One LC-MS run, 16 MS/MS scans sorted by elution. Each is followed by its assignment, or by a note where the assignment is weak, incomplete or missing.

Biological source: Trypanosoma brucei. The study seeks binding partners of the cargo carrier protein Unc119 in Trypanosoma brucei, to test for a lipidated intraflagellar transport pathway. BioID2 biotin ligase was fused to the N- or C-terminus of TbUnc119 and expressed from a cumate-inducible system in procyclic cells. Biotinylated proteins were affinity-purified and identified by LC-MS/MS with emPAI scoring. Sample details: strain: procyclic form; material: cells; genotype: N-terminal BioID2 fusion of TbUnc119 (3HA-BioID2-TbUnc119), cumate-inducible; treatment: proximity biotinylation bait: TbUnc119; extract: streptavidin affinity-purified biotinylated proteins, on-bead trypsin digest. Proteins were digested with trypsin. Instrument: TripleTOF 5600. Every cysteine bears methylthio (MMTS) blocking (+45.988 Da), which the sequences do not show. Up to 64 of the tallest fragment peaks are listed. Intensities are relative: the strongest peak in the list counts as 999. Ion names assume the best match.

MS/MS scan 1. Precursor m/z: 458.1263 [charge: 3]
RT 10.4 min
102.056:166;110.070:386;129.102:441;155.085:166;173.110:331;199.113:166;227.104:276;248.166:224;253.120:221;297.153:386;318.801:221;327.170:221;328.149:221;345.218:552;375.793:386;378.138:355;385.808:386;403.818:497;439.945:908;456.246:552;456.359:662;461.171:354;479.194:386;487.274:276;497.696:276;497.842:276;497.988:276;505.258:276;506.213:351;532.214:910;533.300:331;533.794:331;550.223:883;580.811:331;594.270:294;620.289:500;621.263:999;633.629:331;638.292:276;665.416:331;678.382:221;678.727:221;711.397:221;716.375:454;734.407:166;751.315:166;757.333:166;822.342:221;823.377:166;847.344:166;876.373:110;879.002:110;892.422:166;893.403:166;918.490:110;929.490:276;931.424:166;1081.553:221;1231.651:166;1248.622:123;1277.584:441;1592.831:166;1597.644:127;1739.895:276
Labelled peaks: no assignments
Possible identities: unassigned
Precursor neutral mass: 1371.357 Da

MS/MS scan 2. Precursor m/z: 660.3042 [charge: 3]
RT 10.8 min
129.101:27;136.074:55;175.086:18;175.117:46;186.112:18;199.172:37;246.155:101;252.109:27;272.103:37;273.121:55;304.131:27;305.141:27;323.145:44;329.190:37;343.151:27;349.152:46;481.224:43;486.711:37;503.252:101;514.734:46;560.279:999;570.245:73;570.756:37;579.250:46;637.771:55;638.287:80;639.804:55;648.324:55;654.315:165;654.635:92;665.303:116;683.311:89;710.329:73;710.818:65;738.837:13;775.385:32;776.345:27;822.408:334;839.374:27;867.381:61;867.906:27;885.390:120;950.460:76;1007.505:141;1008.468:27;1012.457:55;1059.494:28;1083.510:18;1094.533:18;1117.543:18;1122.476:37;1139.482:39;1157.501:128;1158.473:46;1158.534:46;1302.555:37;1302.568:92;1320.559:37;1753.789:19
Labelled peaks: no assignments
Possible identities: not identified
Precursor neutral mass: 1977.891 Da

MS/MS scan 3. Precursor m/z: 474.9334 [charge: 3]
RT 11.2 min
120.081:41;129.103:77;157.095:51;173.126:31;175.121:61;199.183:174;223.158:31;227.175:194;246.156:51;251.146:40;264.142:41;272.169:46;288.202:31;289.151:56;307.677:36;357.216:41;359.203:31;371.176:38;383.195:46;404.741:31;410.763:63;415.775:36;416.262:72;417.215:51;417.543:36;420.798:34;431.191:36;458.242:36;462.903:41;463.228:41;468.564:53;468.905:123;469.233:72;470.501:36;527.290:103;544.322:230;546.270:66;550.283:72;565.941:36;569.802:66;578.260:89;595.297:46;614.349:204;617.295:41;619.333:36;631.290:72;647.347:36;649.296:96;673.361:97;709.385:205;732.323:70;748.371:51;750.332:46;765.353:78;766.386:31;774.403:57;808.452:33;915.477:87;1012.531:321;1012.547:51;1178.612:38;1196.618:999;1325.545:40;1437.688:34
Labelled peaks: 129.103: y1-H2O | 199.183: a2 | 227.175: b2 | 458.242: y8++ | 550.283: y10++ | 915.477: y8 | 1012.531: y9 | 1178.612: y11-H2O | 1196.618: y11
Possible identities:
* LLPSPPSEKETPK (50%)
Precursor neutral mass: 1421.778 Da
Likely interfering peptide: HLPDDATEQQLR (3+), giving 288.202: y2 | 416.262: y3 | 463.228: b4 | 544.322: y4 | 578.260: b5 | 649.296: b6 | 673.361: y5

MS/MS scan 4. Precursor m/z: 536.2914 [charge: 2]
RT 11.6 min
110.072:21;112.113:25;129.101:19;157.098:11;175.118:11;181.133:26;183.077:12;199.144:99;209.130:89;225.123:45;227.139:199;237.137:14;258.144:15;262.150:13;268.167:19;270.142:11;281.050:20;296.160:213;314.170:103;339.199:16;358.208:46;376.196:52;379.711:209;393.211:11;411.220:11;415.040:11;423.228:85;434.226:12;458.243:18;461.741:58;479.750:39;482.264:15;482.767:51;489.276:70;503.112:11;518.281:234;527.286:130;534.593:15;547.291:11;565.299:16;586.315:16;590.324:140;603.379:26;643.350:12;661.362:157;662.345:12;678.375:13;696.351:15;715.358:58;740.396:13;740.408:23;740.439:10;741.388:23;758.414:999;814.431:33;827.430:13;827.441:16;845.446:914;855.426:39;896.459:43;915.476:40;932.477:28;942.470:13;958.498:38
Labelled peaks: 129.101: a2 | 157.098: b2 | 258.144: b3 | 339.199: b4-H2O | 358.208: y3 | 458.243: y8++ | 527.286: prec-H2O++ | 586.315: y5 | 696.351: b7-H2O | 715.358: y6 | 814.431: y7 | 915.476: y8
Possible identities:
* GVTVEDIPNK (55%)
Precursor neutral mass: 1070.568 Da

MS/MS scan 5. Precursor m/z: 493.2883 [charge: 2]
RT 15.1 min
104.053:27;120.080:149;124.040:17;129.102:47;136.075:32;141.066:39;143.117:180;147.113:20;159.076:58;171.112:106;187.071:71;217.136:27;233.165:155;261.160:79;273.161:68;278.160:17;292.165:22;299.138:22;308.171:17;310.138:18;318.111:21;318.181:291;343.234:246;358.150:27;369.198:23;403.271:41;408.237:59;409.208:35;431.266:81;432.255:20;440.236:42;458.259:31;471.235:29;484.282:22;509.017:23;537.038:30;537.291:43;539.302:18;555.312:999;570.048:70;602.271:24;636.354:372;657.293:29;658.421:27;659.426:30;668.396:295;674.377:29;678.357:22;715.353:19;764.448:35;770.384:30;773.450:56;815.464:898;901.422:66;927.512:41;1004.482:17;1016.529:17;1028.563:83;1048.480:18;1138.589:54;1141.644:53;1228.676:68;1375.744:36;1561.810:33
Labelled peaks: 120.080: immonium F | 129.102: y1-H2O | 143.117: a2 | 147.113: y1 | 171.112: b2 | 233.165: internal IF-CO | 261.160: internal IF | 278.160: y5++ | 310.138: internal PDP | 318.181: b3 | 343.234: y3 | 403.271: a4 | 408.237: y7++ | 409.208: internal PDPV | 431.266: b4 | 458.259: y4 | 484.282: prec-H2O++ | 555.312: y5 | 668.396: y6 | 815.464: y7
Possible identities:
* GIFIPDPVK (95%)
Modified residues: none | Cleavages seen: 6 of 8 | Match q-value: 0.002 | Precursor neutral mass: 984.562 Da

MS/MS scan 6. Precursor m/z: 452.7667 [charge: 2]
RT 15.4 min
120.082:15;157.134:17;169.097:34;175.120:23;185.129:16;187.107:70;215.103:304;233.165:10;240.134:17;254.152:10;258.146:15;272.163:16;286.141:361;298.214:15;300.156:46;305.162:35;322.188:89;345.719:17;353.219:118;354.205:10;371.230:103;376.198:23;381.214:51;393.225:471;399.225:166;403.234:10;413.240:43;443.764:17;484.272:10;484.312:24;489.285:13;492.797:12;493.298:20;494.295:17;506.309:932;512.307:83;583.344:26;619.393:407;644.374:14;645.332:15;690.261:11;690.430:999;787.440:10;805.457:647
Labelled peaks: 120.082: immonium F | 157.134: internal AL-CO | 175.120: y1 | 185.129: internal AL | 187.107: a2 | 215.103: b2 | 258.146: a3 | 286.141: b3 | 298.214: internal ALI | 300.156: internal DAL | 305.162: y2-NH3 | 322.188: y2 | 345.719: y6++ | 371.230: a4 | 376.198: y3-NH3 | 381.214: b4-H2O | 393.225: y3 | 399.225: b4 | 403.234: y7++ | 413.240: internal DALI | 443.764: prec-H2O++ | 484.312: a5 | 489.285: y4-NH3 | 494.295: b5-H2O | 506.309: y4 | 512.307: b5 | 583.344: b6 | 619.393: y5 | 690.430: y6 | 787.440: y7-H2O | 805.457: y7
Possible identities:
* VDALIAFR (99%)
Modified residues: none | Cleavages seen: 7 of 7 | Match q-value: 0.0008 | Precursor neutral mass: 903.519 Da

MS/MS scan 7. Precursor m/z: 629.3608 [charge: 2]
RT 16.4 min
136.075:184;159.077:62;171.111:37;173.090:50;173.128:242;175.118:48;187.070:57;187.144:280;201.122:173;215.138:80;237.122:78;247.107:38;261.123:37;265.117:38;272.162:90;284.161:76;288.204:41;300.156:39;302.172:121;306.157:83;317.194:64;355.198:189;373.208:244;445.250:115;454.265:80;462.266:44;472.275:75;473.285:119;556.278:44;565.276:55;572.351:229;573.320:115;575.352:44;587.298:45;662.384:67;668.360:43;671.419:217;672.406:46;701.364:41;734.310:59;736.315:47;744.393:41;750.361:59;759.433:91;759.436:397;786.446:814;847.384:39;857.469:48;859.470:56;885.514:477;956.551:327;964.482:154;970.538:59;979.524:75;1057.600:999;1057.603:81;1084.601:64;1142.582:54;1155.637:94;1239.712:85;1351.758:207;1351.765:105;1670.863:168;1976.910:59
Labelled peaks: no assignments
Possible identities: none found
Precursor neutral mass: 1256.707 Da

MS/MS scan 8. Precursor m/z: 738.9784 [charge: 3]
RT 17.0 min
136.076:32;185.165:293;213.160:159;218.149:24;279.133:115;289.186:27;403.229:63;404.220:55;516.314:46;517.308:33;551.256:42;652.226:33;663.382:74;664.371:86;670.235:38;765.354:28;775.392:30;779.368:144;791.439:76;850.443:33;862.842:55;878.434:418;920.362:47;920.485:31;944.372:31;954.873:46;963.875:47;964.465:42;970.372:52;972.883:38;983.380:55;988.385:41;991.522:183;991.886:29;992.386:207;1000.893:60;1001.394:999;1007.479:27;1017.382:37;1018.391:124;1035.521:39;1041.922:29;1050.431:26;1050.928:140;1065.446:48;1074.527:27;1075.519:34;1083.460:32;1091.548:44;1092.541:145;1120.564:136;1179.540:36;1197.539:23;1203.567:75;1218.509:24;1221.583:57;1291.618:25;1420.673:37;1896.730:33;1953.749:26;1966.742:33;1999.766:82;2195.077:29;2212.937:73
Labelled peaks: no assignments
Possible identities: no confident match
Precursor neutral mass: 2213.913 Da

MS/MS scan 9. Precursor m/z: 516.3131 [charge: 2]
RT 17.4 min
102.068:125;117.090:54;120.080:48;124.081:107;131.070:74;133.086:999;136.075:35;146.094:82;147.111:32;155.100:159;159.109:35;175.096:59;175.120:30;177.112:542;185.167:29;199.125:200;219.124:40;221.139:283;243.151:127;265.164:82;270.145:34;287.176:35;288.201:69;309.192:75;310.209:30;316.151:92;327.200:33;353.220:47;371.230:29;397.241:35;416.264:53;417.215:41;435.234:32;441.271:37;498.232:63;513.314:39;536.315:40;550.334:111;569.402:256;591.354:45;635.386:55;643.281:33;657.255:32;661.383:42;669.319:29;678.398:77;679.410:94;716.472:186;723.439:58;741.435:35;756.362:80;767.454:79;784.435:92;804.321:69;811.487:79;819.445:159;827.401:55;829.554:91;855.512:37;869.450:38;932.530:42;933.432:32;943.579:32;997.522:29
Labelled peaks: 120.080: immonium F | 147.111: y1 | 316.151: b3 | 569.402: y5 | 716.472: y6 | 829.554: y7
Possible identities:
* SDLFPLVIK (90%)
Modified residues: none | Cleavages seen: 4 of 8 | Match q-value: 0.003 | Precursor neutral mass: 1030.612 Da

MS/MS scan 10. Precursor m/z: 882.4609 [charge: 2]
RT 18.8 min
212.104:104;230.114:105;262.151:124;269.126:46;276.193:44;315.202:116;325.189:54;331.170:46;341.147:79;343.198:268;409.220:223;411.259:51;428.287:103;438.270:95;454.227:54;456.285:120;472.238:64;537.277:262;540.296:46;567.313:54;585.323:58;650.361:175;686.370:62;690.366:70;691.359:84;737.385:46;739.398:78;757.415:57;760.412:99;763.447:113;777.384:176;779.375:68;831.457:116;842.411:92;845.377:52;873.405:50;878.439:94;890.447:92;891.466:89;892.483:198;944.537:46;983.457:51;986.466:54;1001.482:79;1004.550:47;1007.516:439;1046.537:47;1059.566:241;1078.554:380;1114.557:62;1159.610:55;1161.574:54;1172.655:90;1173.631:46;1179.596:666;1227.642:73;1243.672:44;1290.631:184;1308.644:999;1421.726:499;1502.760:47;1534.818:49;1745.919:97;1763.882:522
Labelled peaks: 212.104: b3-H2O | 230.114: b3 | 262.151: y2 | 315.202: a4 | 325.189: b4-H2O | 343.198: b4 | 409.220: y3 | 428.287: a5 | 438.270: b5-H2O | 456.285: b5 | 537.277: y4 | 567.313: b6-H2O | 585.323: b6 | 650.361: y5 | 686.370: b7 | 739.398: b8-H2O | 757.415: b8 | 763.447: y6 | 892.483: y7 | 983.457: b10-H2O | 1001.482: b10 | 1007.516: y8 | 1078.554: y9 | 1114.557: b11 | 1161.574: y10-H2O | 1179.596: y10 | 1227.642: b12 | 1290.631: y11-H2O | 1308.644: y11 | 1421.726: y12 | 1502.760: b14 | 1534.818: y13
Possible identities:
* GTALIETADELLQFSR (99%)
Modified residues: none | Cleavages seen: 12 of 15 | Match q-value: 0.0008 | Precursor neutral mass: 1762.907 Da

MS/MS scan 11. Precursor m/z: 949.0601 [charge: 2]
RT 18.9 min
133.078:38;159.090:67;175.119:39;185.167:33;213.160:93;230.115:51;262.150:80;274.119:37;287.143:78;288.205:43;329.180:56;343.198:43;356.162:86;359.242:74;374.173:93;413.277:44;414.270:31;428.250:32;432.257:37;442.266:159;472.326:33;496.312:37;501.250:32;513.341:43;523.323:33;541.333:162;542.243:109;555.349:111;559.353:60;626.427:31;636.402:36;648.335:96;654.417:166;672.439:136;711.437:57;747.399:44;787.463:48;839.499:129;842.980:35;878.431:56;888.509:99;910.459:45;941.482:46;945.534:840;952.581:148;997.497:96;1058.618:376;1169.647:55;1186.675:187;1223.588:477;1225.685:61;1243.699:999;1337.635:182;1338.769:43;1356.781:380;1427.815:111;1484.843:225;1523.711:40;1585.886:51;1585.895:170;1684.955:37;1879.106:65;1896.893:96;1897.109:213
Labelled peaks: 175.119: y1 | 185.167: a2 | 213.160: b2 | 230.115: internal TGA | 288.205: y2 | 329.180: internal VTGA | 343.198: internal TGAL | 359.242: y3 | 413.277: b4 | 472.326: y4 | 513.341: a6 | 523.323: b6-H2O | 541.333: b6 | 559.353: y5 | 626.427: a7 | 636.402: b7-H2O | 654.417: b7 | 672.439: y6 | 711.437: b8 | 787.463: y7 | 839.499: b9 | 842.980: y17++ | 888.509: y8 | 945.534: y9 | 952.581: b10 | 1058.618: y10 | 1169.647: y11-NH3 | 1186.675: y11 | 1225.685: b13 | 1243.699: y12 | 1338.769: b14 | 1356.781: y13 | 1427.815: y14 | 1484.843: y15 | 1585.895: y16 | 1684.955: y17 | 1897.109: prec
Possible identities:
* VLVTGALGQIGTDLSLALR (99%)
Modified residues: none | Cleavages seen: 17 of 18 | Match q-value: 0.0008 | Precursor neutral mass: 1896.106 Da

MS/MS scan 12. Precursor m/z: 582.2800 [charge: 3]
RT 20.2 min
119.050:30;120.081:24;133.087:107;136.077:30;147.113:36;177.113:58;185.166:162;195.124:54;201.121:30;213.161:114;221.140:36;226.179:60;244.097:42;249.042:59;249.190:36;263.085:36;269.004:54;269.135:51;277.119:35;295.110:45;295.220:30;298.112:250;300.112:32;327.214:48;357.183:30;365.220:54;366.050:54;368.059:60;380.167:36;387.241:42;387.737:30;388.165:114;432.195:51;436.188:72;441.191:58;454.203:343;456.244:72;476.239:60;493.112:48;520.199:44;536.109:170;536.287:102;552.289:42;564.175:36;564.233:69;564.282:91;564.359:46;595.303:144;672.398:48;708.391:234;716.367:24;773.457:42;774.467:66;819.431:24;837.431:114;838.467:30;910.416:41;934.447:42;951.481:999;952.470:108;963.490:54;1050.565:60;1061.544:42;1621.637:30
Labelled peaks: no assignments
Possible identities: none found
Precursor neutral mass: 1743.818 Da

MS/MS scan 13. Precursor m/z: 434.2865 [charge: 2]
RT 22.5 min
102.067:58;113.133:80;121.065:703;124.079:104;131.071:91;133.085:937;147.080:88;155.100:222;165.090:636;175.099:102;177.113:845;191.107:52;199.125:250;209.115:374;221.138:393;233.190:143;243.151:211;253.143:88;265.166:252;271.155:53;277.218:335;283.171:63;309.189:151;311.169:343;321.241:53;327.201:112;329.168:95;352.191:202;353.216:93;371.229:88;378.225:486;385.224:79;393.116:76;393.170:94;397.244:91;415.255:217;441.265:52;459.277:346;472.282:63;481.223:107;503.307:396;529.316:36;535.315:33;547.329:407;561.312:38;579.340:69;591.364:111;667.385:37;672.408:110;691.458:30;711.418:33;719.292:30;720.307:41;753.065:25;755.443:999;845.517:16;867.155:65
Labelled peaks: no assignments
Possible identities: not identified
Precursor neutral mass: 866.558 Da

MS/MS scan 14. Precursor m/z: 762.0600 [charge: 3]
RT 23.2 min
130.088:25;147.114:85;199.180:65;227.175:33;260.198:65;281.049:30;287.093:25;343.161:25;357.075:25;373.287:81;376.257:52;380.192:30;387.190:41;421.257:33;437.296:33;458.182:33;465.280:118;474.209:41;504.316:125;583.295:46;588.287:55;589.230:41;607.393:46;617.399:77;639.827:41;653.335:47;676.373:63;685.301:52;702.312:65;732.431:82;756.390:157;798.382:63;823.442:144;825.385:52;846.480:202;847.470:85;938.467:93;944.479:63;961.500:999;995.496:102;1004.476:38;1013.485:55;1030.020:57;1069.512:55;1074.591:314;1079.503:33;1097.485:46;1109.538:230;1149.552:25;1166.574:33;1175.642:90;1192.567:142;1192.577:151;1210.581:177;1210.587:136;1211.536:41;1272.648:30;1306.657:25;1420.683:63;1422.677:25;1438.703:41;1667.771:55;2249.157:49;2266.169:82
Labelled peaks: no assignments
Possible identities: unidentified
Precursor neutral mass: 2283.158 Da

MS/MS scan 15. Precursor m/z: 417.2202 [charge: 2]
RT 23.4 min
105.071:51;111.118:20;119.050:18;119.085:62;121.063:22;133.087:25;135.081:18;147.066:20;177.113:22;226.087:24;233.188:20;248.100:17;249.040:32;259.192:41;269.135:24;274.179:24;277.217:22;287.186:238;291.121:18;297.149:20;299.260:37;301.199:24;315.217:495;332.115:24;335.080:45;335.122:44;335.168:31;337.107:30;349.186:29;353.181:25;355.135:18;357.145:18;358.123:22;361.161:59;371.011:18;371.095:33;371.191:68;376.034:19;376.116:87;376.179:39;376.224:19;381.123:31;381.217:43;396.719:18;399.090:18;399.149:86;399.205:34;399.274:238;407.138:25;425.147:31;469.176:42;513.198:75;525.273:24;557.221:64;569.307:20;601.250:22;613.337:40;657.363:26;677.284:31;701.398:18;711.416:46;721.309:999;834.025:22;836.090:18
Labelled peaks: no assignments
Possible identities: unknown
Precursor neutral mass: 832.426 Da

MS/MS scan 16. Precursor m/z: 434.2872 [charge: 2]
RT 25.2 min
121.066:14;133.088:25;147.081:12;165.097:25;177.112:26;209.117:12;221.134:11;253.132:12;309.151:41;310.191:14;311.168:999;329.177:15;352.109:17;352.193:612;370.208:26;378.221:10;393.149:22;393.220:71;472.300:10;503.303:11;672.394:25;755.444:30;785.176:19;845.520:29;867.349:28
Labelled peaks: no assignments
Possible identities: no reliable match
Precursor neutral mass: 866.560 Da